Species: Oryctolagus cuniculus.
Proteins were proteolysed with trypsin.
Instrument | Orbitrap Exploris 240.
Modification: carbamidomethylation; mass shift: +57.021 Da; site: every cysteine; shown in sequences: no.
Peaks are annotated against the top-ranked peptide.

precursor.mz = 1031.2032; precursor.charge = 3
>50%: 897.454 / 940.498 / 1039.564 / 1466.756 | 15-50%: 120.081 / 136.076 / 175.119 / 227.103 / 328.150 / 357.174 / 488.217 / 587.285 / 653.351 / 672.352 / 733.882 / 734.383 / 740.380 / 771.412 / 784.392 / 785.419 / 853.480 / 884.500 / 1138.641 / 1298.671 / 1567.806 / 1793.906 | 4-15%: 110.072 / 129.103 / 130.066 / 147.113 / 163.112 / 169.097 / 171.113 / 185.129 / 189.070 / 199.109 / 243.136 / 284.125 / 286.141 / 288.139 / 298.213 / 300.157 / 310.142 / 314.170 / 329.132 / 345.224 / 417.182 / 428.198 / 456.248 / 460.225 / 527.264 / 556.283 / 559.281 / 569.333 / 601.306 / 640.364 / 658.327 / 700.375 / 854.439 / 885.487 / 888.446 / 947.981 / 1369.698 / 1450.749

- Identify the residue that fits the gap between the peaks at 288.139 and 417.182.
  Difference 129.043, in line with glutamate (E) (residue mass 129.043).

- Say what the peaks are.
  {"110.072": "immonium H", "169.097": "int PA", "171.113": "int AV", "175.119": "y(1)", "185.129": "int LA", "189.070": "b(2)", "199.109": "int TP", "227.103": "int PE", "243.136": "int LE", "286.141": "int GVE", "288.139": "b(3)", "298.213": "int LAL", "300.157": "int VEA", "310.142": "int TPE-18", "314.170": "int LEA", "328.150": "int TPE", "345.224": "y(3)", "417.182": "b(4)", "428.198": "int PACV", "460.225": "a(5)", "488.217": "b(5)", "527.264": "int PACVV", "587.285": "b(6)", "653.351": "y(6)", "700.375": "b(7)", "733.882": "y(14)(2+)", "734.383": "y(14)(2+)+i", "740.380": "y(7)", "771.412": "b(8)", "784.392": "y(15)(2+)", "853.480": "y(8)", "884.500": "b(9)", "888.446": "y(17)-18(2+)", "897.454": "y(17)(2+)", "940.498": "y(9)", "947.981": "y(18)(2+)", "1039.564": "y(10)", "1138.641": "y(11)", "1298.671": "y(12)", "1369.698": "y(13)", "1450.749": "b(29)-17(2+)", "1466.756": "y(14)", "1567.806": "y(15)"}

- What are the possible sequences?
  MGVEAVLALLEATPETPACVVSLSGNHAVR, confident

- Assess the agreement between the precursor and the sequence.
  The calculated m/z is 1031.2020, so the error is +1.2 ppm.

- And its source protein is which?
  ATP-dependent 6-phosphofructokinase, platelet type (PFKP, P47859), residues 325 to 354.